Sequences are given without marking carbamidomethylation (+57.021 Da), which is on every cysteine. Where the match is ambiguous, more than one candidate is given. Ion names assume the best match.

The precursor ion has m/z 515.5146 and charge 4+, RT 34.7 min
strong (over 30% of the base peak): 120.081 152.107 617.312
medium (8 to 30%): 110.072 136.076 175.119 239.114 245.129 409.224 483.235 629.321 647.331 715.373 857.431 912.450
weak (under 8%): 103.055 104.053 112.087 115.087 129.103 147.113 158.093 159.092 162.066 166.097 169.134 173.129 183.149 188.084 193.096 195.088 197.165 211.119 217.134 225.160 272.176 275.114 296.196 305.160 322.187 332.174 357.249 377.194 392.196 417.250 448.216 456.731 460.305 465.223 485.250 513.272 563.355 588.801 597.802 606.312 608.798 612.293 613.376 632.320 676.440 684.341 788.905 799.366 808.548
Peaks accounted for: 175.12 (y1 +R), 322.19 (y2 +F), 485.25 (y3 +Y), 632.32 (y4 +F), 857.43 (y6 +PQ), 588.80 (y8++ +YR), 617.31 (y9++ +G), 715.37 (y10++ +K(cr)), 788.91 (y11++ +F), 239.11 (b2 +HT), 483.24 (b4 +PF), 158.09 (y1-NH3), 305.16 (y2-NH3), 608.80 (y9-NH3++), 465.22 (b4-H2O), 612.29 (b5-H2O), 211.12 (a2), 217.13 (int PF-CO), 245.13 (int PF), 377.19 (int GYR), 392.20 (int PFF), 110.07 (immonium H), 112.09 (immonium R-NH3), 120.08 (immonium F), 136.08 (immonium Y)
Rank 1: HTPFFK(cr)GYRPQFYFR, confident, 99%
Mods: crotonylation on K6; Formula: C103H135N25O21; Theoretical neutral mass: 2058.0264 Da; Error: +1.4 ppm; Matched intensity: 56%; Bond coverage: 10 of 14; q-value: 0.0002; Source protein: Elongation factor Tu (tufA, P0A6N3); Residues: 320-334; Protein's organism: Escherichia coli

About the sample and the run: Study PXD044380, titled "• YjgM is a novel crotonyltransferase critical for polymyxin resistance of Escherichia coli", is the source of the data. Organism of origin: Escherichia coli. Sample details: material: whole-cell protein; genotype: wild type; extract: crotonyl-lysine peptide enrichment. Digestion: trypsin. Measured on Q Exactive (HCD).